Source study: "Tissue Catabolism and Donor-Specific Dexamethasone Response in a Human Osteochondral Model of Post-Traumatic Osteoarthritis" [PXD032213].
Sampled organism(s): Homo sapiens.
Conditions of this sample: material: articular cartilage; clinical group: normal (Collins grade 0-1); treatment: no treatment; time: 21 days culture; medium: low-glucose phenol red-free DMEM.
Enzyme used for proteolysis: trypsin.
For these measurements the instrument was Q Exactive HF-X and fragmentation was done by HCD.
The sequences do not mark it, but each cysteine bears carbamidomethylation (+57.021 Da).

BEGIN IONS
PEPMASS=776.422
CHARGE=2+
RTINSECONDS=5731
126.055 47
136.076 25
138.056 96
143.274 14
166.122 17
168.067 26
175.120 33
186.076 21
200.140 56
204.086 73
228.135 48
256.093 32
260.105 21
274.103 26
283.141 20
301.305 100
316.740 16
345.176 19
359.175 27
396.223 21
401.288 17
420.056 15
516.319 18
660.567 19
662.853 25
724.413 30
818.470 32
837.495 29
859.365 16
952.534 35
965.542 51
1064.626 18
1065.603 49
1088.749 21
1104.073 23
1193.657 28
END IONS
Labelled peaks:
175.12 → y1+
401.29 → y3+
516.32 → y4+
724.41 → y6+
837.50 → y7+
952.53 → y8+
1065.60 → y9+
1193.66 → y10+
662.85 → y11++
228.14 → b2+
359.18 → b3+
200.14 → a2+
Rank 1: NLMQLN[+0.9840]LAHN[+0.9840]ILR [0.98]
Mods: deamidation on N6 and deamidation on N10
Intensity explained: 34%
Backbone bonds with an ion: 9 of 12
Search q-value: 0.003
Protein match: Prolargin (PRELP, P51888)
Organism: Homo sapiens
Observed mass: 1550.829 Da
Order not shown by the fragments: N1-L2, A8-H9